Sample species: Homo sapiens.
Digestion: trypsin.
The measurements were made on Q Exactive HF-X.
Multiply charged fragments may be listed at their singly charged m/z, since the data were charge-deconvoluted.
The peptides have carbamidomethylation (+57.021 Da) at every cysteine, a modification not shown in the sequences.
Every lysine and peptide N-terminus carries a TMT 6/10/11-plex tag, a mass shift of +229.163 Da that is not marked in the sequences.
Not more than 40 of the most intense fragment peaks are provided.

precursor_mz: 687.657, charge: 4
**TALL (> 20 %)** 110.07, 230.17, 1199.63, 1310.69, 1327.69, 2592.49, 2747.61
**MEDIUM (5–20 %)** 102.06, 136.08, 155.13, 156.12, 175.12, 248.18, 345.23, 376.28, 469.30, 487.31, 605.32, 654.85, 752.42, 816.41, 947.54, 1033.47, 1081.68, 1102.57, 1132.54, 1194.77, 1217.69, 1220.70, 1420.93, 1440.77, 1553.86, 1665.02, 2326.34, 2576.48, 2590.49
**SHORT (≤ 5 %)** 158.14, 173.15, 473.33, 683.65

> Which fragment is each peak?
102.06 (Imm-E); 110.07 (Imm-H); 136.08 (Imm-Y); 230.17 (whole tag); 376.28 (y1); 947.54 (b4); 1081.68 (y5); 1194.77 (y6); 1199.63 (b6); 1327.69 (b7); 1420.93 (y8); 1440.77 (b8); 1553.86 (b9); 2747.61 (precursor)

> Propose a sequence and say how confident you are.
* CKAEHDQLLLNYAKK	99%